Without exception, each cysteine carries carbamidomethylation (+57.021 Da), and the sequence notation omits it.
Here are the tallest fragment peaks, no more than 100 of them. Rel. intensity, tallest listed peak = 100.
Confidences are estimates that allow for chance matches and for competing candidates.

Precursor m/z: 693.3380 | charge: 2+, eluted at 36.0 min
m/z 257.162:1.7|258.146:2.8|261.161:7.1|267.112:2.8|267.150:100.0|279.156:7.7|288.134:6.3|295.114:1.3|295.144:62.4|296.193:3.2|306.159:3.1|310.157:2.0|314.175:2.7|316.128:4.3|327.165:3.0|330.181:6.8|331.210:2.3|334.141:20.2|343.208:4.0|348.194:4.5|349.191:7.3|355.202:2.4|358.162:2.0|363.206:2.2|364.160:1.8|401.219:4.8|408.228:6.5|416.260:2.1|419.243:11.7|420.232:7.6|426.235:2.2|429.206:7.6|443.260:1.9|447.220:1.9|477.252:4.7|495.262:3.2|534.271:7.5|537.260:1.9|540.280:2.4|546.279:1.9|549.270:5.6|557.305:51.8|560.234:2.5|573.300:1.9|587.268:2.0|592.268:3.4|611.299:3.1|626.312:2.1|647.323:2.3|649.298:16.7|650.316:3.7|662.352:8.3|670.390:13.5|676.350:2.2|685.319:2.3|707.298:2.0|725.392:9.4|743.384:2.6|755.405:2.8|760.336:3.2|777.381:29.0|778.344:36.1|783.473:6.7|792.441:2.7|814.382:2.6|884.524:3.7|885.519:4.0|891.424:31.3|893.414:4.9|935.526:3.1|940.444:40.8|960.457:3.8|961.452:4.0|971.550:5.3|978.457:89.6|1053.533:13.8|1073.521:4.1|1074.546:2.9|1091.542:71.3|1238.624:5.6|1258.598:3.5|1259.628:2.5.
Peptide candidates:
  FFLSLEDDLMR, probability 90%
Molecular formula: C63H96N14O19S
Calculated mass: 1384.6697 Da
Error: -5.9 ppm
Intensity explained: 56%
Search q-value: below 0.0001
Protein's organism: Myxococcus xanthus
Measured neutral mass: 1384.661 Da
Order not fixed by the main ion series: M10-R11
Explained peaks: 306.159 (y2 +MR); 419.243 (y3 +L); 534.271 (y4 +D); 649.298 (y5 +D); 778.344 (y6 +E); 891.424 (y7 +L); 978.457 (y8 +S); 1091.542 (y9 +L); 546.279 (y9(2+)); 295.144 (b2 +FF); 408.228 (b3 +L); 495.262 (b4 +S); 760.336 (y6-H2O); 1073.521 (y9-H2O); 611.299 (y10-NH3(2+)); 477.252 (b4-H2O); 267.150 (a2); 261.161 (int. FL); 330.181 (int. FLS-H2O); 348.194 (int. FLS); 358.162 (int. LED)
Further peaks fit a co-eluting peptide: TGVSVEGIESFSTLIPEGVR, 3+, precursor 693.03. Ions: 258.146 (b3); 331.210 (y3); 557.305 (y5); 670.390 (y6); 783.473 (y7); 884.524 (y8); 971.550 (y9)

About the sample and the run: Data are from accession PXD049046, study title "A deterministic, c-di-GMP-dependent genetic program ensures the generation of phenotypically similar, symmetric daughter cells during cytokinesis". Sample origin: Myxococcus xanthus. Sample conditions: material: cells; treatment: biotin 100 µM and cephalexin 35 µg/ml; time: 4 h; medium: 1% CTT liquid medium; extract: streptavidin enrichment of biotinylated proteins, on-bead tryptic digest. The enzyme used for digestion was trypsin. Instrument: Orbitrap Exploris 480, HCD.